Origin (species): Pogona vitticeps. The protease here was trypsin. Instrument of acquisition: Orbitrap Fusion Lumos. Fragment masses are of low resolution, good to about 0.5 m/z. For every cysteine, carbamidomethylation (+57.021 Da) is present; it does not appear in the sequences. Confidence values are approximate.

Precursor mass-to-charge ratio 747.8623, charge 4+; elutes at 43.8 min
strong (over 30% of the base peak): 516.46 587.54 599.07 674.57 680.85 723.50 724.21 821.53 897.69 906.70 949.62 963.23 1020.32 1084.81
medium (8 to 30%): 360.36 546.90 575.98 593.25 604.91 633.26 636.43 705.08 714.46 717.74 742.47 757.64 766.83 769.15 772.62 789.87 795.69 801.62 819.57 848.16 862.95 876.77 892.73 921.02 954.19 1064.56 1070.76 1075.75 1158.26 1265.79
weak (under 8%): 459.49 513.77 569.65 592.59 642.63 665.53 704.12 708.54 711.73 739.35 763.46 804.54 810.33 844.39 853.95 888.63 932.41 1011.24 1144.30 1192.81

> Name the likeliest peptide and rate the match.
  GGQDNSRRLTGQHETSSINEFSAGVANR, probability 99%

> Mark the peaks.
* 360.36 = y3
* 459.49 = y4
* 516.46 = y5
* 546.90 = b15+++
* 575.98 = b16+++
* 587.54 = y6
* 604.91 = b17+++
* 633.26 = y12++
* 642.63 = b18+++
* 674.57 = y7
* 723.50 = b20+++
* 769.15 = b14++
* 772.62 = b21+++
* 801.62 = b22+++
* 804.54 = y8-NH3
* 819.57 = b15++
* 821.53 = y8
* 844.39 = b24+++
* 862.95 = b16++
* 897.69 = b17-H2O++
* 906.70 = b17++
* 954.19 = b18-H2O++
* 963.23 = b18++
* 1011.24 = b19-H2O++
* 1020.32 = b19++
* 1064.56 = y10
* 1075.75 = b20-H2O++
* 1084.81 = b20++
* 1158.26 = b21++
* 1192.81 = b22-H2O++
* 1265.79 = b24++

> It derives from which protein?
Glutamine synthetase (LOC110087437, A0A6J0UVP6), residues 292 to 319.

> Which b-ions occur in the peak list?
b14, b15, b16, b17, b18, b19, b20, b21, b22 and b24.

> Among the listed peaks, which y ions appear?
y3, y4, y5, y6, y7, y8, y10 and y12.